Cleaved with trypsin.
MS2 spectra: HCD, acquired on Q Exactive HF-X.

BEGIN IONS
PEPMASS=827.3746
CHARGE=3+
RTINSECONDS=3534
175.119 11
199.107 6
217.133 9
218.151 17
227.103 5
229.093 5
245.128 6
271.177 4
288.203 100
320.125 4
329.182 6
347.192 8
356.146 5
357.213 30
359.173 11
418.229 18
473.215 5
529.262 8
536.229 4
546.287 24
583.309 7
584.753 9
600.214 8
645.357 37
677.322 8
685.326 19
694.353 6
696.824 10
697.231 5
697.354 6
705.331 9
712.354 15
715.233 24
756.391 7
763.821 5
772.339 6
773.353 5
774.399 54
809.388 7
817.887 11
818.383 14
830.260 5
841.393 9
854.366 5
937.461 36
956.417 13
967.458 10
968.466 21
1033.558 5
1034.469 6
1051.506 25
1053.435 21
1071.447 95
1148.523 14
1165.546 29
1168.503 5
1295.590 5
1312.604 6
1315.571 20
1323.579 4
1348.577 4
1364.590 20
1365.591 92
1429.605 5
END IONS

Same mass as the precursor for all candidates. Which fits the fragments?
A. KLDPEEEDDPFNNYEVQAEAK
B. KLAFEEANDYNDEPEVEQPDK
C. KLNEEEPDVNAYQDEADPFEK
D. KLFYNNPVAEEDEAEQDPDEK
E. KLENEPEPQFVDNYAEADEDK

A
Totals of matched b and y ions: 23 for A, 1 for B, 0 for C, 0 for D and 2 for E.

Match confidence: near certain, 99%
Peak assignments:
| m/z | ion |
|---|---|
| 199.107 | PE-CO internal |
| 217.133 | PF-CO internal |
| 218.151 | y2 |
| 227.103 | PE internal |
| 229.093 | NN internal |
| 245.128 | PF internal |
| 329.182 | y3-H2O |
| 347.192 | y3 |
| 356.146 | PEE internal |
| 357.213 | b3 |
| 359.173 | PFN internal |
| 418.229 | y4 |
| 473.215 | PFNN internal |
| 529.262 | y5-NH3 |
| 536.229 | b9 2+ |
| 546.287 | y5 |
| 583.309 | b5 |
| 584.753 | b10 2+ |
| 600.214 | PEEED internal |
| 645.357 | y6 |
| 696.824 | y12-NH3 2+ |
| 705.331 | y12 2+ |
| 712.354 | b6 |
| 756.391 | y7-H2O |
| 763.821 | b13-NH3 2+ |
| 772.339 | b13 2+ |
| 774.399 | y7 |
| 841.393 | b7 |
| 937.461 | y8 |
| 956.417 | b8 |
| 1034.469 | y9-NH3 |
| 1051.506 | y9 |
| 1053.435 | b9-H2O |
| 1071.447 | b9 |
| 1148.523 | y10-NH3 |
| 1165.546 | y10 |
| 1168.503 | b10 |
| 1295.590 | y11-NH3 |
| 1312.604 | y11 |
| 1315.571 | b11 |
| 1429.605 | b12 |
Likely co-fragmented peptide: GLERNDSWGSFDLR [z=2] - y1 175.119, y2 288.203, b6 685.326, y6 694.353, y8 967.458, b12 1364.590